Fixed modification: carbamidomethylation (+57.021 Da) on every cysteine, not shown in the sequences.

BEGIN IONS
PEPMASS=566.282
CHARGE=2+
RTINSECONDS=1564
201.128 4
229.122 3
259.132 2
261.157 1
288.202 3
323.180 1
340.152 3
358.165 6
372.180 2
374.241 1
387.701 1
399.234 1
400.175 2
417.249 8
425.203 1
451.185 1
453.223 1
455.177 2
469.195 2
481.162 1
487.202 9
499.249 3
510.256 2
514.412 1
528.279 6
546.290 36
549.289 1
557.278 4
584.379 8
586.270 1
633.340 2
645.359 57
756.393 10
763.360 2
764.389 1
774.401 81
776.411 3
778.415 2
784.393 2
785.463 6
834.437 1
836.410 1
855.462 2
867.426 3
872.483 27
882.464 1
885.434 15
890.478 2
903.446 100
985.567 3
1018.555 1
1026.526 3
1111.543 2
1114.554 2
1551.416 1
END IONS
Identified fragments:
- y2 +LR, 288.202
- y3 +E, 417.249
- y4 +E, 546.290
- y5 +V, 645.359
- y5++, 323.180
- y6 +E, 774.401
- y6++, 387.701
- y7 +E, 903.446
- b2 +DL, 229.122
- b3 +E, 358.165
- b4 +E, 487.202
- b5 +V, 586.270
- y3-H2O, 399.234
- y4-H2O, 528.279
- y6-H2O, 756.393
- y7-H2O, 885.434
- b3-H2O, 340.152
- b4-H2O, 469.195
- parent-H2O++, 557.278
- internal LEE, 372.180
Candidate: DLEEVEELR
Confidence in the match: 99%
Chemical formula: C47H78N12O20; Calculated monoisotopic mass: 1130.5455 Da; Backbone bonds with an ion: 6 of 8; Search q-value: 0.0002; Stretches of unproven order: D1-L2, L8-R9
Apparently also in the isolation window: FLSSNPLLNK (2+, m/z 566.82): y2 261.157, y3 374.241, y5 584.379, y8 872.483, y9 985.567

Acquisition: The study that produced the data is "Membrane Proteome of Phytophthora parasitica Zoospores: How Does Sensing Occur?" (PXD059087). Sample species: Phytophthora nicotianae. Experimental condition: material: zoospore flagella membrane fraction; time: zoospore stage; medium: V8 liquid medium, then 2% water agar for 7 days, zoospores released in water; extract: membrane-enriched (Mem-PER), SDS-PAGE gel band in-gel tryptic digest. Proteins were subjected to digestion with trypsin. Acquisition instrument: timsTOF Pro.